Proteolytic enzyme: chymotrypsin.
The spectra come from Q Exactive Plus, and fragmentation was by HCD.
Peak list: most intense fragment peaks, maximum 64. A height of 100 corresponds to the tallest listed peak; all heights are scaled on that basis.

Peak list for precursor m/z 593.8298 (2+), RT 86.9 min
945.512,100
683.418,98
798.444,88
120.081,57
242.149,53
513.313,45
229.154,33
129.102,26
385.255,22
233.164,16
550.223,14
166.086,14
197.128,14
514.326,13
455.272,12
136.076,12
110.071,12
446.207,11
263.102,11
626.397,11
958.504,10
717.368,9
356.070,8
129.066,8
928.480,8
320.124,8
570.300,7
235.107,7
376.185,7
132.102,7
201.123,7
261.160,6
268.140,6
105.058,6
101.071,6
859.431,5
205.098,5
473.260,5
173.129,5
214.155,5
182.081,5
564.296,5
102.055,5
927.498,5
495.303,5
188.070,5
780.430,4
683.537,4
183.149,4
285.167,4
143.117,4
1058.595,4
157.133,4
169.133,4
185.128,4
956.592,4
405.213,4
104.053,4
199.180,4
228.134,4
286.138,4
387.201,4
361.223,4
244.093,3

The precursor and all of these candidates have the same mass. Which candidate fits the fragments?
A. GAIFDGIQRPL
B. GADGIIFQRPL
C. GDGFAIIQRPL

Choice A (GAIFDGIQRPL). Matched b and y ions by option: 13 for A, 8 for B and 6 for C.

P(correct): 99%
Assigned peaks: 101.071 -> a2; 120.081 -> imm. F; 129.066 -> b2; 132.102 -> y1; 157.133 -> int. AI-CO; 185.128 -> int. AI; 214.155 -> a3; 229.154 -> y2; 233.164 -> int. IF-CO; 235.107 -> int. FD-CO; 242.149 -> b3; 261.160 -> int. IF; 263.102 -> int. FD; 285.167 -> int. QR; 286.138 -> int. DGI; 320.124 -> int. FDG; 376.185 -> int. IFD; 385.255 -> y3; 455.272 -> int. GIQR; 473.260 -> y8++; 495.303 -> y4-H2O; 513.313 -> y4; 626.397 -> y5; 683.418 -> y6; 780.430 -> y7-H2O; 798.444 -> y7; 927.498 -> y8-H2O; 928.480 -> y8-NH3; 945.512 -> y8; 958.504 -> b9; 1058.595 -> y9